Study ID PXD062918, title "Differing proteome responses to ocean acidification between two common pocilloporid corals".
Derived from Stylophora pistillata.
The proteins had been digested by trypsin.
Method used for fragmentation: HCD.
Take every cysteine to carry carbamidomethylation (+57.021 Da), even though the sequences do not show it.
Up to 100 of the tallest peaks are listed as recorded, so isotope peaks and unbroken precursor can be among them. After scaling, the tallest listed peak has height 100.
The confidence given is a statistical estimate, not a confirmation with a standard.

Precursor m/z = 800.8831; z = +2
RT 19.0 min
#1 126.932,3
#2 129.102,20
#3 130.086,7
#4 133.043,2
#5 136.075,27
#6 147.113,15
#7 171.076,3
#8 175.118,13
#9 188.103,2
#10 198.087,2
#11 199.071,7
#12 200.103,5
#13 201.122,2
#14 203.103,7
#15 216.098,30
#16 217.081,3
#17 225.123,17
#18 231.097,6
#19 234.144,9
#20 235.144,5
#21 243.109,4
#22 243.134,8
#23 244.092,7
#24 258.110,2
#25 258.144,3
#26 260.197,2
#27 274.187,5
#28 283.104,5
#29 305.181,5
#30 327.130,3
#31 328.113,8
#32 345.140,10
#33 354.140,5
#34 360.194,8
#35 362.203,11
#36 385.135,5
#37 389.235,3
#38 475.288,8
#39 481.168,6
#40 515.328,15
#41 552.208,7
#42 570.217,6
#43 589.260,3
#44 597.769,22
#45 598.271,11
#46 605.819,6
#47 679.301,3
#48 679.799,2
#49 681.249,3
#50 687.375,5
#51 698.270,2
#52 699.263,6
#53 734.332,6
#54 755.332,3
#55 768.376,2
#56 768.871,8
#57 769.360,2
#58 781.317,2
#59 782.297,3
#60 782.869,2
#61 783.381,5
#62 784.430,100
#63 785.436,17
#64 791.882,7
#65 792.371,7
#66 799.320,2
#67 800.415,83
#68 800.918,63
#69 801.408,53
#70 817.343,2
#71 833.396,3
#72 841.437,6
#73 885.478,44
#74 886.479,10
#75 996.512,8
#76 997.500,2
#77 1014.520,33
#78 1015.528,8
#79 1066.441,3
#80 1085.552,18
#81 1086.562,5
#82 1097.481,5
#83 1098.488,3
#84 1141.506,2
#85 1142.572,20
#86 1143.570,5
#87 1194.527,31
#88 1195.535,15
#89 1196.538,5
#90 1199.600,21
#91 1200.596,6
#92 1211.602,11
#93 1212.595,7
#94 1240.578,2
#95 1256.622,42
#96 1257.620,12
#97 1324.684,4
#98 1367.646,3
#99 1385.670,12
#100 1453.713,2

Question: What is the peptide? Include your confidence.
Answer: TNEGGGAETPGDQIVR (0.99)

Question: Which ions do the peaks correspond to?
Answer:
175.118 → y1
188.103 → a2
198.087 → b2-18
199.071 → b2-17
203.103 → internal ET-28
216.098 → b2
231.097 → internal ET
243.109 → internal GGGA
244.092 → internal NE
258.110 → internal GAE
274.187 → y2
327.130 → b3-18
328.113 → b3-17
345.140 → b3
385.135 → b4-17
515.328 → y4
570.217 → b7-17
687.375 → y6
698.270 → b8-18
699.263 → b8-17
784.430 → y7
785.436 → y7 13C
791.882 → parent-18(2+)
792.371 → parent-17(2+)
885.478 → y8
886.479 → y8 13C
996.512 → y9-18
997.500 → y9-17
1014.520 → y9
1015.528 → y9 13C
1085.552 → y10
1086.562 → y10 13C
1142.572 → y11
1143.570 → y11 13C
1199.600 → y12
1200.596 → y12 13C
1256.622 → y13
1257.620 → y13 13C
1367.646 → y14-18
1385.670 → y14

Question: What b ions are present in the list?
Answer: b2 and b3.

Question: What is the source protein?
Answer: Tetratricopeptide repeat protein 28 (TTC28, A0A2B4RYS1), residues 119 to 134.